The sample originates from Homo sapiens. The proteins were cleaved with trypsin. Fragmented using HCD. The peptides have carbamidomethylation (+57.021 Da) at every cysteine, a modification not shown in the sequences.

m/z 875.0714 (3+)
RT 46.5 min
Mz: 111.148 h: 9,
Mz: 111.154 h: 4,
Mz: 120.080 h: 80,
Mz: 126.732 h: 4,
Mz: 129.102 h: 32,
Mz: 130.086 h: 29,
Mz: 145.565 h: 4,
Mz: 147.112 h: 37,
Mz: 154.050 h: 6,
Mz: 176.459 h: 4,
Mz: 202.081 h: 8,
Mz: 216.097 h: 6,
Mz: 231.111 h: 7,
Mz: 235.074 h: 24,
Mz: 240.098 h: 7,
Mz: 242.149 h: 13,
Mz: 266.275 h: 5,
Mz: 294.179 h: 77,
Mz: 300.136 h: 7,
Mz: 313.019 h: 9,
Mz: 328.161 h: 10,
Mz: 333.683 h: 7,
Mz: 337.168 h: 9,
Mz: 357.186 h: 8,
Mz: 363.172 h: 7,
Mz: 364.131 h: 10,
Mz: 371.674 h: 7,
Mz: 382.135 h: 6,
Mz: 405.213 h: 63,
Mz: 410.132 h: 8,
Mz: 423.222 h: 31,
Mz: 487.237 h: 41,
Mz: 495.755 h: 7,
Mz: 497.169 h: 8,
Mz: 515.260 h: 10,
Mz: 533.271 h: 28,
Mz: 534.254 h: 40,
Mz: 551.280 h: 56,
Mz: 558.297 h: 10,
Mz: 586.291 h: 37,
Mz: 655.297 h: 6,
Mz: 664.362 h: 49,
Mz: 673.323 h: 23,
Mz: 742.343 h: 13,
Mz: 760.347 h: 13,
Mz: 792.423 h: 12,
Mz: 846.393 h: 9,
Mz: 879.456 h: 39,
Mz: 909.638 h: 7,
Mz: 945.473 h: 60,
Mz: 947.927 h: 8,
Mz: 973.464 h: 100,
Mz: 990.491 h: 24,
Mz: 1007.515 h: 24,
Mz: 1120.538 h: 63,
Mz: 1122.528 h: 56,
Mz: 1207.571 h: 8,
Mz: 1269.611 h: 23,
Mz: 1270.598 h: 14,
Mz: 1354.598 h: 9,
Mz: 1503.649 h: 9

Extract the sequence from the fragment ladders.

Given a precursor m/z of 875.0714 and a charge of 3+, the neutral mass equals 2622.192 Da.

Series: y; read from: C-terminus; start: water plus a proton (19.018):
y1 147.112: +128.094 = K
y2 294.179: +147.067 = F
y3 423.222: +129.043 = E
y4 551.280: +128.058 = Q
y5 664.362: +113.082 = L/I
y6 792.423: +128.061 = Q
y7 879.456: +87.033 = S
y8 1007.515: +128.059 = Q
y9 1122.528: +115.013 = D
y10 1269.611: +147.083 = F
What is left from the last y ion to MH+: 1353.59 = a stretch that the mass alone does not identify

b series, N-terminal residue first, counted from a proton (1.007):
b 357.186: +356.179 = a stretch that the mass alone does not identify
b 515.260: +158.074 = a mass that would fit A + S, or G + T
b 586.291: +71.031 = A
b 673.323: +87.032 = S
b 760.347: +87.024 = S
b 973.464: +213.117 = a mass that would fit G + R, or N + V
b 1120.538: +147.074 = F
b 1207.571: +87.033 = S
b 1354.598: +147.027 = M(+15.99)

Result: {356.179}{158.074}ASS{213.117}FSM(ox)FDQSQLQEFK, incomplete where a mass is shown. L stands for leucine or isoleucine, which have the same mass.

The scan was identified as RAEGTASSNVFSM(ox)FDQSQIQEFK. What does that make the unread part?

RAE weighs 356.181, for the gap of 356.179.
GT weighs 158.069, for the gap of 158.074.
NV weighs 213.111, for the gap of 213.117.
Total: 2622.202 Da calculated, 2622.192 Da from the precursor.

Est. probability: 0.99
Annotation: 973.464 b10; 120.080 imm(F); 294.179 y2; 405.213 y3-H2O; 1120.538 b11; 945.473 a10; 1122.528 y9; 551.280 y4; 664.362 y5; 487.237 b10++; 534.254 y4-NH3; 879.456 y7; 586.291 b6; 147.112 y1; 129.102 y1-H2O; 423.222 y3; 130.086 y1-NH3; 533.271 y4-H2O; 990.491 y8-NH3; 1007.515 y8; 235.074 internal SM(ox); 673.323 b7; 1269.611 y10; 742.343 b8-H2O; 760.347 b8; 242.149 internal QI; 792.423 y6; 328.161 b7-H2O++; 558.297 a6; 515.260 b5; 1503.649 y12; 1354.598 b13; 337.168 b7++; 357.186 b3; 1207.571 b12; 497.169 internal SM(ox)FD; 202.081 internal SN; 371.674 b8-H2O++; 216.097 internal QS